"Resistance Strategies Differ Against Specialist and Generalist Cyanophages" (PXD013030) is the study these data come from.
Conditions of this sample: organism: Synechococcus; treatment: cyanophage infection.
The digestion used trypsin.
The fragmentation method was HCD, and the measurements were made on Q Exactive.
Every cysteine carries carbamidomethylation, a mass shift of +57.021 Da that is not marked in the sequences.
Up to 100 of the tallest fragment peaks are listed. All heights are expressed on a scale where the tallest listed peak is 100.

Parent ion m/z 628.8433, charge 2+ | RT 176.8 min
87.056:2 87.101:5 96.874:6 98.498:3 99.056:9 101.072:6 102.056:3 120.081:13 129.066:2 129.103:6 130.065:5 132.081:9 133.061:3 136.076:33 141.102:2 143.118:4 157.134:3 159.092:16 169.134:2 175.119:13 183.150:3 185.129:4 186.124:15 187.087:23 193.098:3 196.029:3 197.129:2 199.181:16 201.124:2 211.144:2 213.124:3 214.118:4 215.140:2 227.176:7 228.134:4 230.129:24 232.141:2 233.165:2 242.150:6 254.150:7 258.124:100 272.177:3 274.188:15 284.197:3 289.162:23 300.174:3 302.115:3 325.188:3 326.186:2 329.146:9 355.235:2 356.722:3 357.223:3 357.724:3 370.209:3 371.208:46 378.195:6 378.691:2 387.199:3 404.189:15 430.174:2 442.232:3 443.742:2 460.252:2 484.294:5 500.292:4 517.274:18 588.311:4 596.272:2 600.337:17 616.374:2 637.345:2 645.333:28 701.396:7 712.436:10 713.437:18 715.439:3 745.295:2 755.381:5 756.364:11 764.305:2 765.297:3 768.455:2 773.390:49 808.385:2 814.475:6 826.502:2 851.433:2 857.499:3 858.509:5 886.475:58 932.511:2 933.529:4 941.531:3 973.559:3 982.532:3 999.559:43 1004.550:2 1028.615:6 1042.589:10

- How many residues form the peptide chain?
  Residue count: 11.

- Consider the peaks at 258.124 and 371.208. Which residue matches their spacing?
  For a gap of 113.084, the match is leucine or isoleucine (L/I), with residue mass 113.084.

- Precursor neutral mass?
  1255.672 Da, which is the difference m/z − 1.00728 multiplied by 2.

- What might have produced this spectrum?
  AWLLQQIDGGR, probability 0.99

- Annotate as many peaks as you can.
  101.07 Imm-Q, 159.09 Imm-W, 175.12 y1, 199.18 int LL-CO, 227.18 int LL, 230.13 a2, 232.14 y2, 242.15 int LQ, 258.12 b2, 289.16 y3, 355.24 int LLQ, 370.21 int LQQ, 371.21 b3, 378.20 y7-H2O^2, 387.20 y7^2, 404.19 y4, 443.74 y8^2, 484.29 b4, 517.27 y5, 645.33 y6, 755.38 y7-H2O, 756.36 y7-NH3, 773.39 y7, 886.48 y8, 982.53 y9-NH3, 999.56 y9

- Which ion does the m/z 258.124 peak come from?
  That peak, m/z 258.124, is b2: the first 2 residues (AW), charge 1+.

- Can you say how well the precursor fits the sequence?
  Referenced to the computed m/z of 628.8409, the error is +3.8 ppm.

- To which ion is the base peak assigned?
  The signal at m/z 258.124 is annotated b2: the first 2 residues (AW), charge 1+.

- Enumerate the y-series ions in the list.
  y1, y2, y3, y4, y5, y6, y7, y8 and y9.